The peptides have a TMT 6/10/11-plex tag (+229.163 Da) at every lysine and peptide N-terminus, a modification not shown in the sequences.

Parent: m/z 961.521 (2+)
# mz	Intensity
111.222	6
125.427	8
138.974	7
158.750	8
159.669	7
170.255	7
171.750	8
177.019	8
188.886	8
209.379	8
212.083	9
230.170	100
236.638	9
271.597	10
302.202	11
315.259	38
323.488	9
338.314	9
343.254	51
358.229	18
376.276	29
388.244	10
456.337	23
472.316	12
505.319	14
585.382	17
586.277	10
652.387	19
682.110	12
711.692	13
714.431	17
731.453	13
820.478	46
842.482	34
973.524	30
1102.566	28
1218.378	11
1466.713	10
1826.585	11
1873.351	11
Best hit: IIEEQMEPAFEK
Conf.: 0.99
Close rivals: none
Formula: C81[13C]8H142N16[15N]2O26S
Calculated monoisotopic mass: 1921.0272 Da
Share of listed intensity explained: 64%
Cleavages seen: 10 of 11
Protein match: Leucine-rich PPR motif-containing protein, mitochondrial (LRPPRC, A0A8C0NJH3)
Location: 1237-1248
Precursor neutral mass: 1921.027 Da
Stretches of unproven order: P8-A9
Annotated peaks:
376.276 → y1+ +K
505.319 → y2+ +E
652.387 → y3+ +F
820.478 → y5+ +PA
1466.713 → y10+
343.254 → b1+ +I
456.337 → b2+ +I
585.382 → b3+ +E
714.431 → b4+ +E
842.482 → b5+ +Q
973.524 → b6+ +M
1102.566 → b7+ +E
315.259 → a1+
230.170 → cleaved tag

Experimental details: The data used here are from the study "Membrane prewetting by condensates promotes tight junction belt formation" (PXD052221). The sample was obtained from Canis lupus familiaris. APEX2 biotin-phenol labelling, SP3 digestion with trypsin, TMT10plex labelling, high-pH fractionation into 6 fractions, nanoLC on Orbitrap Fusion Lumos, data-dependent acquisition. Digested with trypsin. What were the spectra measured on? Orbitrap Fusion Lumos.